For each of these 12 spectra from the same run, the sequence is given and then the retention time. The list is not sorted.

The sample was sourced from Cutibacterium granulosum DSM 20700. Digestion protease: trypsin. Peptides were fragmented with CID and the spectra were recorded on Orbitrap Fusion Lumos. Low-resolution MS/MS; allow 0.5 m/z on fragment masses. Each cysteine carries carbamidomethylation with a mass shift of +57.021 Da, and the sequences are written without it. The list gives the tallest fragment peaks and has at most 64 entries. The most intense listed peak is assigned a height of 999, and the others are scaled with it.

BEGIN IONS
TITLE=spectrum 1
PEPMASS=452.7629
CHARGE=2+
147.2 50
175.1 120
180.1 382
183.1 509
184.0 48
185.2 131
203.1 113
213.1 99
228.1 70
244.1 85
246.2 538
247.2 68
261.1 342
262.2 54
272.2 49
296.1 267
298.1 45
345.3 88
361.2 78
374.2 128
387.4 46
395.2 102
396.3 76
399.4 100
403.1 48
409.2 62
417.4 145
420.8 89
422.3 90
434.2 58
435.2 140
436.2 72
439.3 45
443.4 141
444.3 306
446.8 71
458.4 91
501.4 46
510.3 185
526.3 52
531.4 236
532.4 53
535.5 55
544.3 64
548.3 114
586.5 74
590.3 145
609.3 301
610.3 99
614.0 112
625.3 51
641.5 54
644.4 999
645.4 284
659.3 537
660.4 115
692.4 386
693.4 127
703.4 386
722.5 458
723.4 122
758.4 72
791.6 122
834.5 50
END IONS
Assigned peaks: 147.2 (y1), 246.2 (y2), 361.2 (y3), 531.4 (y5), 644.4 (y6), 791.6 (y7), 261.1 (b2), 374.2 (b3), 544.3 (b5), 659.3 (b6), 758.4 (b7), 228.1 (y2-H2O), 526.3 (b5-H2O), 532.4 (y5 isotope), 645.4 (y6 isotope), 660.4 (b6 isotope)
Candidates: {"LM[Oxidation]LGIDVK": 0.99}
Retention time: 45.0 min

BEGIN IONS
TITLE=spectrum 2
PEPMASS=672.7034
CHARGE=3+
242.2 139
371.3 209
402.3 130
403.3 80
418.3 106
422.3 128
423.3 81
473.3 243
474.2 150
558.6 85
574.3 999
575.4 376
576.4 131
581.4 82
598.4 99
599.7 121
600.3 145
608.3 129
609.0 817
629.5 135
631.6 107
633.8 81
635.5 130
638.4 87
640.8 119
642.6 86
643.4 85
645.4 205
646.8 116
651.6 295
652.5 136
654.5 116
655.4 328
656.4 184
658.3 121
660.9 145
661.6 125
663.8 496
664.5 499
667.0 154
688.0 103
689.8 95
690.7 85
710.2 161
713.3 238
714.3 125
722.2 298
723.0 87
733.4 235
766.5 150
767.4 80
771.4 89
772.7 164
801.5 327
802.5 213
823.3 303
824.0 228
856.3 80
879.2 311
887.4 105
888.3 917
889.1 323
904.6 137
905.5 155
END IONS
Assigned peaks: 402.3 (y3), 473.3 (y4), 574.3 (y5), 801.5 (y7), 710.2 (y12(2+)), 766.5 (y13(2+)), 823.3 (y14(2+)), 888.3 (y15(2+)), 242.2 (b2), 371.3 (b3), 598.4 (b5), 608.3 (b10(2+)), 722.2 (b12(2+)), 772.7 (b13(2+)), 655.4 (y6-H2O), 667.0 (p-H2O(3+)), 575.4 (y5 isotope), 802.5 (y7 isotope)
Candidates: {"IKENLDKNLM[Oxidation]QVTALNR": 0.99}
Retention time: 35.4 min

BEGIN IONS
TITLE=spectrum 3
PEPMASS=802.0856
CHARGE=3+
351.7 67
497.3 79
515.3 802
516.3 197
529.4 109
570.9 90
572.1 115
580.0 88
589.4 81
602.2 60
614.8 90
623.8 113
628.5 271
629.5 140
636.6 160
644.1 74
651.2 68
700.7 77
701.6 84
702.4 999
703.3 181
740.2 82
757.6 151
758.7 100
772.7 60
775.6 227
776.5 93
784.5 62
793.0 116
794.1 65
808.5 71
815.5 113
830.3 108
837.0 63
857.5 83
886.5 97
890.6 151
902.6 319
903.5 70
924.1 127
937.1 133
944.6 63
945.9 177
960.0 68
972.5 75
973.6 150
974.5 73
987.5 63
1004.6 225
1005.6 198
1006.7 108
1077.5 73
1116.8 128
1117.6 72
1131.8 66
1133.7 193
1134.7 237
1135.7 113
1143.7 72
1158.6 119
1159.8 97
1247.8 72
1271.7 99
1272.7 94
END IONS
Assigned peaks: 515.3 (y5), 775.6 (y7), 890.6 (y8), 1004.6 (y9), 1133.7 (y10), 623.8 (y11(2+)), 529.4 (b5), 972.5 (b9), 1158.6 (b10), 580.0 (b10(2+)), 1271.7 (b11), 636.6 (b11(2+)), 945.9 (b16(2+)), 497.3 (y5-H2O), 987.5 (y9-NH3), 570.9 (b10-H2O(2+)), 944.6 (a9), 628.5 (y6 or b6), 757.6 (b7 or y7-H2O), 815.5 (b14(2+) or y14-H2O(2+)), 516.3 (y5 isotope), 776.5 (y7 isotope), 1159.8 (b10 isotope), 1272.7 (b11 isotope)
Candidates: {"KASELVEQSWIENDFIPTVAK": 0.99}
Retention time: 64.5 min

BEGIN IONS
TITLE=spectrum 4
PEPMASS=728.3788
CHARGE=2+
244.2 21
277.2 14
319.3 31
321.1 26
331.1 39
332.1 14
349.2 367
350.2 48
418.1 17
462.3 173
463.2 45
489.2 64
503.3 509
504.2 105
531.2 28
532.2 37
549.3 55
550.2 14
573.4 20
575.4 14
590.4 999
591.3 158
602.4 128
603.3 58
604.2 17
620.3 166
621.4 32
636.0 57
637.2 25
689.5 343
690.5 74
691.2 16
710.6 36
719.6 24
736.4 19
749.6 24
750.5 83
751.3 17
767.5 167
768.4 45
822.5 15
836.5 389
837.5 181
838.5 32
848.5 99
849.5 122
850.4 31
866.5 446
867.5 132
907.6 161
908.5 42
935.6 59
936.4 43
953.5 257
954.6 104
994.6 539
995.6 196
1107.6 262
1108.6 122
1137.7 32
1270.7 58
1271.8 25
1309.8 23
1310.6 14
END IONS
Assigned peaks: 319.3 (y3), 503.3 (y5), 590.4 (y6), 689.5 (y7), 836.5 (y8), 907.6 (y9), 994.6 (y10), 1107.6 (y11), 1270.7 (y12), 636.0 (y12(2+)), 349.2 (b3), 462.3 (b4), 549.3 (b5), 620.3 (b6), 767.5 (b7), 866.5 (b8), 953.5 (b9), 1137.7 (b11), 1309.8 (b13), 331.1 (b3-H2O), 531.2 (b5-H2O), 532.2 (b5-NH3), 602.4 (b6-H2O), 750.5 (b7-NH3), 848.5 (b8-H2O), 849.5 (b8-NH3), 935.6 (b9-H2O), 321.1 (a3), 719.6 (p-H2O(2+)), 350.2 (b3 isotope), 463.2 (b4 isotope), 504.2 (y5 isotope), 550.2 (b5 isotope), 591.3 (y6 isotope), 621.4 (b6 isotope), 690.5 (y7 isotope), 751.3 (b7-NH3 isotope), 768.4 (b7 isotope), 837.5 (y8 isotope), 850.4 (b8-NH3 isotope), 867.5 (b8 isotope), 908.5 (y9 isotope), 954.6 (b9 isotope), 995.6 (y10 isotope), 1108.6 (y11 isotope), 1271.8 (y12 isotope), 1310.6 (b13 isotope)
Candidates: {"NAYISAFVSPSTAK": 0.99}
Retention time: 47.9 min

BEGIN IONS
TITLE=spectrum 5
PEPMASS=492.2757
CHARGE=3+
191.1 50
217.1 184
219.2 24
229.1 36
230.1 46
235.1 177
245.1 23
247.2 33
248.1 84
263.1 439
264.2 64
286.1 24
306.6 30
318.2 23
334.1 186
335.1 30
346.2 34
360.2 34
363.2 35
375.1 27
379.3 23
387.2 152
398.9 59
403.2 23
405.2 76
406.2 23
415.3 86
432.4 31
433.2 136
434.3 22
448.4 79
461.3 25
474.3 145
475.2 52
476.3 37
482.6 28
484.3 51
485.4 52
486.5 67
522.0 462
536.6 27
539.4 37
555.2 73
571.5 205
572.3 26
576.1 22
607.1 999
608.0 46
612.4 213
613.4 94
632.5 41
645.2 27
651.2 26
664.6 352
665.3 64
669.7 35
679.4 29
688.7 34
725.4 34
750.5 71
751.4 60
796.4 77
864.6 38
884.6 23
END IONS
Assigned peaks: 484.3 (y4), 555.2 (y5), 612.4 (y6), 725.4 (y7), 363.2 (y7(2+)), 796.4 (y8), 448.4 (y9(2+)), 522.0 (y10(2+)), 571.5 (y11(2+)), 607.1 (y12(2+)), 664.6 (y13(2+)), 263.1 (b2), 334.1 (b3), 433.2 (b4), 679.4 (b6), 750.5 (b7), 245.1 (b2-H2O), 415.3 (b4-H2O), 235.1 (a2), 217.1 (y2-NH3 or b4(2+)), 434.3 (b4 isotope), 613.4 (y6 isotope)
Candidates: {"FDAVFVAIGAHLSK": 0.99}
Retention time: 77.9 min

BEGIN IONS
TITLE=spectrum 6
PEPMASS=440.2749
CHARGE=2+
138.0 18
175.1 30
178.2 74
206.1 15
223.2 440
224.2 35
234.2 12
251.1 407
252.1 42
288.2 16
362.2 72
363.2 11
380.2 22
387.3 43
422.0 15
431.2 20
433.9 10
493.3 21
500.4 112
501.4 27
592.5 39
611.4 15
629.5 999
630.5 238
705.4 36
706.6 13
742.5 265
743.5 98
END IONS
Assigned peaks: 175.1 (y1), 288.2 (y2), 387.3 (y3), 500.4 (y4), 629.5 (y5), 742.5 (y6), 251.1 (b2), 380.2 (b3), 493.3 (b4), 592.5 (b5), 705.4 (b6), 611.4 (y5-H2O), 362.2 (b3-H2O), 223.2 (a2), 431.2 (p-H2O(2+)), 363.2 (b3-H2O isotope), 501.4 (y4 isotope), 630.5 (y5 isotope), 706.6 (b6 isotope), 743.5 (y6 isotope)
Candidates: {"HIEIVIR": 0.99}
Retention time: 27.2 min

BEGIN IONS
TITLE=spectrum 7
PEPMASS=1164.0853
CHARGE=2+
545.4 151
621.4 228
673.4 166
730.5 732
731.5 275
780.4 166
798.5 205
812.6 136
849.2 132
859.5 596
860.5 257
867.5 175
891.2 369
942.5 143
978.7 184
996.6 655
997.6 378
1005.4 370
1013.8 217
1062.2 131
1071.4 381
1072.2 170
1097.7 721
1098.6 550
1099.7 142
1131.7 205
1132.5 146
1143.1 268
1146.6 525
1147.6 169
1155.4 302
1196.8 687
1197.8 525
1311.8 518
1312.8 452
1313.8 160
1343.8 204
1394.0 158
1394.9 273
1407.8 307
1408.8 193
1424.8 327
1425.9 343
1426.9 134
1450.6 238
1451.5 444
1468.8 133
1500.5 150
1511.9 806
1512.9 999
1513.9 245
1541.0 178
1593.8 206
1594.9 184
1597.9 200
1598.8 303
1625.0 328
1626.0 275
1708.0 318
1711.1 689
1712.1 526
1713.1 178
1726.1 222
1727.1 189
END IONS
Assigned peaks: 545.4 (y5), 673.4 (y6), 730.5 (y7), 859.5 (y8), 996.6 (y9), 1097.7 (y10), 1196.8 (y11), 1311.8 (y12), 1424.8 (y13), 1511.9 (y14), 1625.0 (y15), 1726.1 (y16), 1013.8 (y19(2+)), 1071.4 (y20(2+)), 1131.7 (b11), 1468.8 (b14), 1597.9 (b15), 942.5 (b18(2+)), 978.7 (y9-H2O), 1062.2 (y20-H2O(2+)), 798.5 (b8-H2O), 1155.4 (p-H2O(2+)), 731.5 (y7 isotope), 860.5 (y8 isotope), 997.6 (y9 isotope), 1098.6 (y10 isotope), 1197.8 (y11 isotope), 1312.8 (y12 isotope), 1425.9 (y13 isotope), 1626.0 (y15 isotope), 1727.1 (y16 isotope)
Candidates: {"ADDQTATLSLDVTHEGQTVLGR": 0.99}
Retention time: 56.0 min

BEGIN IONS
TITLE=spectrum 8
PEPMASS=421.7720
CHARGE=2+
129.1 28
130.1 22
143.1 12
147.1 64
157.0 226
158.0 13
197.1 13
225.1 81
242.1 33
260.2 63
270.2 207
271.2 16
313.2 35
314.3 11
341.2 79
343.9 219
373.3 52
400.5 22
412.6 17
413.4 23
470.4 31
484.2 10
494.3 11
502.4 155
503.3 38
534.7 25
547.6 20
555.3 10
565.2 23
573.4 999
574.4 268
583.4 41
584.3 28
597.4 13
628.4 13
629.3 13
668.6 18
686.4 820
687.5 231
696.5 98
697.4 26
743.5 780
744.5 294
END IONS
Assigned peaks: 147.1 (y1), 260.2 (y2), 373.3 (y3), 502.4 (y4), 573.4 (y5), 686.4 (y6), 343.9 (y6(2+)), 743.5 (y7), 157.0 (b2), 270.2 (b3), 341.2 (b4), 583.4 (b6), 696.5 (b7), 565.2 (b6-H2O), 313.2 (a4), 503.3 (y4 isotope), 574.4 (y5 isotope), 687.5 (y6 isotope), 697.4 (b7 isotope), 744.5 (y7 isotope)
Candidates: {"VGIAEILK": 0.99}
Retention time: 46.7 min

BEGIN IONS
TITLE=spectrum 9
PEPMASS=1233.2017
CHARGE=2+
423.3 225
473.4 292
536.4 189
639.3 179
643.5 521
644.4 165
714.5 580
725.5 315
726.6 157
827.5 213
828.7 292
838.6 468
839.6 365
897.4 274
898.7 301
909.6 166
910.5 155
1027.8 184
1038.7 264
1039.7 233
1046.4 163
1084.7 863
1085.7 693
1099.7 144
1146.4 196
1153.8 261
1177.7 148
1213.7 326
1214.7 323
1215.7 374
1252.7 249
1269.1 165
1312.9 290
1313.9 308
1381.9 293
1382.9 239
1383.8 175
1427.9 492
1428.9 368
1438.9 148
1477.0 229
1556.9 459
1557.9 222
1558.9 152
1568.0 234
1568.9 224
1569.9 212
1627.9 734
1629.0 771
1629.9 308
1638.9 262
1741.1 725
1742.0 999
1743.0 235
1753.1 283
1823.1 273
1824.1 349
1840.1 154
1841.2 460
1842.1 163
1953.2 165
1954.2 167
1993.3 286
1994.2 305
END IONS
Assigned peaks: 473.4 (y4), 643.5 (y6), 714.5 (y7), 827.5 (y8), 898.7 (y9), 1027.8 (y10), 1084.7 (y11), 1213.7 (y12), 1312.9 (y13), 1427.9 (y14), 1556.9 (y15), 1627.9 (y16), 1741.1 (y17), 1840.1 (y18), 1953.2 (y19), 1146.4 (y22(2+)), 725.5 (b7), 838.6 (b8), 909.6 (b9), 1038.7 (b10), 1153.8 (b11), 1252.7 (b12), 1381.9 (b13), 1438.9 (b14), 1568.0 (b15), 1638.9 (b16), 1823.1 (b18), 1993.3 (b20), 644.4 (y6 isotope), 726.6 (b7 isotope), 1085.7 (y11 isotope), 1382.9 (b13 isotope), 1428.9 (y14 isotope), 1557.9 (y15 isotope), 1568.9 (b15 isotope), 1629.0 (y16 isotope), 1824.1 (b18 isotope), 1954.2 (y19 isotope), 1994.2 (b20 isotope)
Candidates: {"SSKPLLVIAEDVEGEALAGLIVNK": 0.99}
Retention time: 84.3 min

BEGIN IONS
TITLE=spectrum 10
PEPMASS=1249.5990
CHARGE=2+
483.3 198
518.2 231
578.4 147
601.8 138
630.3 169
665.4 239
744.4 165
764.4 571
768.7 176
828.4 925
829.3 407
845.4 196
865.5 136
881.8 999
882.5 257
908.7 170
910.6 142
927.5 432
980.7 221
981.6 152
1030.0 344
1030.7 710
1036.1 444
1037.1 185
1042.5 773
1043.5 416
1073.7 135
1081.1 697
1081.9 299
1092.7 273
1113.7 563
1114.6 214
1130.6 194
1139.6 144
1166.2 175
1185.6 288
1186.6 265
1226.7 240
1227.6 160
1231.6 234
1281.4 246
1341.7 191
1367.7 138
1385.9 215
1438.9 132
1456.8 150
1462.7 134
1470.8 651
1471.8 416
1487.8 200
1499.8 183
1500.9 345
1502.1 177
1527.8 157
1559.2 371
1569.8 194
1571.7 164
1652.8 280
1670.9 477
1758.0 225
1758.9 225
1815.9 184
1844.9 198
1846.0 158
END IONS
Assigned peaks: 665.4 (y5), 828.4 (y6), 927.5 (y7), 1042.5 (y8), 1113.7 (y9), 1226.7 (y10), 1341.7 (y11), 1470.8 (y12), 1569.8 (y13), 1758.0 (y15), 1844.9 (y16), 1036.1 (y18(2+)), 1092.7 (y19(2+)), 1385.9 (b13), 1456.8 (b14), 1571.7 (b15), 910.6 (y7-NH3), 1139.6 (b11-H2O), 1367.7 (b13-H2O), 1438.9 (b14-H2O), 1815.9 (b17-H2O), 1652.8 (b16-H2O or y14-H2O), 1670.9 (y14 or b16), 829.3 (y6 isotope), 1043.5 (y8 isotope), 1114.6 (y9 isotope), 1227.6 (y10 isotope), 1471.8 (y12 isotope), 1758.9 (y15 isotope), 1846.0 (y16 isotope)
Candidates: {"TVNLPESSTVEDIADVYM[Oxidation]QGWK": 0.99}
Retention time: 71.1 min

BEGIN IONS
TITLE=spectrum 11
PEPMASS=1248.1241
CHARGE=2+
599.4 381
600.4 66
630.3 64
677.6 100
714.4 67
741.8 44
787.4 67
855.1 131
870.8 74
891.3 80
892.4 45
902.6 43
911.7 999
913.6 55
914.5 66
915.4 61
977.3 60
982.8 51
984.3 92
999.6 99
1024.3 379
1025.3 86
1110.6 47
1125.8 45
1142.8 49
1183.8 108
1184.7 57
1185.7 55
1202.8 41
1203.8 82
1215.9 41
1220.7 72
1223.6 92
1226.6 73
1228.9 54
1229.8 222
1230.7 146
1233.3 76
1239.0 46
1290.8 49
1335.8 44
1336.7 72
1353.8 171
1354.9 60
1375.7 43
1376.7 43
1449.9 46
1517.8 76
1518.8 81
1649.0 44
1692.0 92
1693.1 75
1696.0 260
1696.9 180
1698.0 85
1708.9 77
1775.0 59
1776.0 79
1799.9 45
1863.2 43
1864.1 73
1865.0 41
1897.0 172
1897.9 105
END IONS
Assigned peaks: 599.4 (y5), 714.4 (y6), 999.6 (y8), 1185.7 (y10), 1353.8 (y12), 677.6 (y12(2+)), 1708.9 (y15), 855.1 (y15(2+)), 911.7 (y16(2+)), 787.4 (b7), 1897.0 (b17), 1335.8 (y12-H2O), 1336.7 (y12-NH3), 1692.0 (y15-NH3), 600.4 (y5 isotope), 1354.9 (y12 isotope), 1693.1 (y15-NH3 isotope), 1897.9 (b17 isotope)
Candidates: {"VSQMLDIPEEPAGEERDIIPTR": 0.99}
Retention time: 55.8 min

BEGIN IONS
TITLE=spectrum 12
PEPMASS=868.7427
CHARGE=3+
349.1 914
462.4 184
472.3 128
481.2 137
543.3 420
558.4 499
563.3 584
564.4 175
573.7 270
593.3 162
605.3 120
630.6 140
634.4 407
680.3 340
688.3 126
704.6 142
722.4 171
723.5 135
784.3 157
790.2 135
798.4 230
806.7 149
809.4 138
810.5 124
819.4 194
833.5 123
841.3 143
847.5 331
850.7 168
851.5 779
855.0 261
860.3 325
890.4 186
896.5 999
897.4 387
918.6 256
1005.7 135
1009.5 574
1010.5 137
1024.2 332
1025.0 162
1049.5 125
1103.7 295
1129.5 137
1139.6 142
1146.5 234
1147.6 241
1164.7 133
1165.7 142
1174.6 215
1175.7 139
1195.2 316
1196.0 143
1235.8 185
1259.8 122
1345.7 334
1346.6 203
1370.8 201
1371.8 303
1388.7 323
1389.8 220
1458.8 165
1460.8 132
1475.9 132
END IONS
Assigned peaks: 593.3 (y5), 680.3 (y6), 809.4 (y7), 896.5 (y8), 1009.5 (y9), 1146.5 (y10), 1259.8 (y11), 1024.2 (y18(2+)), 1195.2 (y21(2+)), 558.4 (b5), 1345.7 (b12), 798.4 (b14(2+)), 855.0 (b15(2+)), 630.6 (y11(2+) or y16(3+)), 897.4 (y8 isotope), 1010.5 (y9 isotope), 1346.6 (b12 isotope)
Candidates: {"SKINDGTSYYTDIHLSESGMMVR": 0.99}
Retention time: 49.5 min